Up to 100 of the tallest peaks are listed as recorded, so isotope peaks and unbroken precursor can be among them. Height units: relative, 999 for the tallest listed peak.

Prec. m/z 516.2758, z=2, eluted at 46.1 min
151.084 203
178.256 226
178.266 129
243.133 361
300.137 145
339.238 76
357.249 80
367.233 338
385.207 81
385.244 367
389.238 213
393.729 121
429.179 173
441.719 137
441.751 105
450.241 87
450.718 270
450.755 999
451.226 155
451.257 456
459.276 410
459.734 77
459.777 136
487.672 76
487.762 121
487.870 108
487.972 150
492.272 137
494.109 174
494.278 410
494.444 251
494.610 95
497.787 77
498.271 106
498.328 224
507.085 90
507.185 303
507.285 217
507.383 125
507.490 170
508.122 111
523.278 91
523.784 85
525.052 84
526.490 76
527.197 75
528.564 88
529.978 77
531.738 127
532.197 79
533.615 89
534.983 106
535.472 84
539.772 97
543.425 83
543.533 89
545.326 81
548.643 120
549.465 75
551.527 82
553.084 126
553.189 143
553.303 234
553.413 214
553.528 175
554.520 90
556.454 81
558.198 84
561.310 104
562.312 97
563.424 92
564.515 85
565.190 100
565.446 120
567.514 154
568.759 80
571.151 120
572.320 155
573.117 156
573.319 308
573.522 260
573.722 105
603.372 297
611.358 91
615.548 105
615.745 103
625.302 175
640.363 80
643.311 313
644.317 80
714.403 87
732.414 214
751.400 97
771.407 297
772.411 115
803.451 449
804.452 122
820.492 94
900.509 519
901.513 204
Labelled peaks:
| m/z | ion |
|---|---|
| 389.238 | y(3) |
| 603.372 | y(5) |
| 732.414 | y(6) |
| 803.451 | y(7) |
| 900.509 | y(8) |
| 450.755 | y(8)^2 |
| 300.137 | b(3) |
| 429.179 | b(4) |
| 643.311 | b(6) |
| 771.407 | b(7) |
| 243.133 | y(2)-H2O |
| 714.403 | y(6)-H2O |
| 441.751 | y(8)-H2O^2 |
| 625.302 | b(6)-H2O |
| 441.719 | b(8)-H2O^2 |
| 640.363 | internal-PAETIK |
| 451.257 | y(8)^2 iso1 |
| 644.317 | b(6) iso1 |
| 772.411 | b(7) iso1 |
| 804.452 | y(7) iso1 |
| 901.513 | y(8) iso1 |
Best candidate: MPAETIKEL, almost certain
Formula: C45H78N10O15S; Mass error: +0.2 ppm; Bond coverage: 6 of 8; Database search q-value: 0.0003; Source protein: Protein bicaudal C homolog 1 (BICC1, Q9H694); Protein's organism: Homo sapiens; Precursor neutral mass: 1030.537 Da; Residues the ladder does not order: T5-I6, E8-L9

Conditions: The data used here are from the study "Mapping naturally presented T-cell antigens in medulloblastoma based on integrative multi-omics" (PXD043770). The sample was taken from Homo sapiens. Recorded for this sample: material: brain tumor tissue; clinical group: medulloblastoma; extract: HLA class I immunoprecipitation (W6/32). The spectra come from peptides that were not subjected to protease digestion. Instrument and fragmentation method: Orbitrap Fusion Lumos, CID.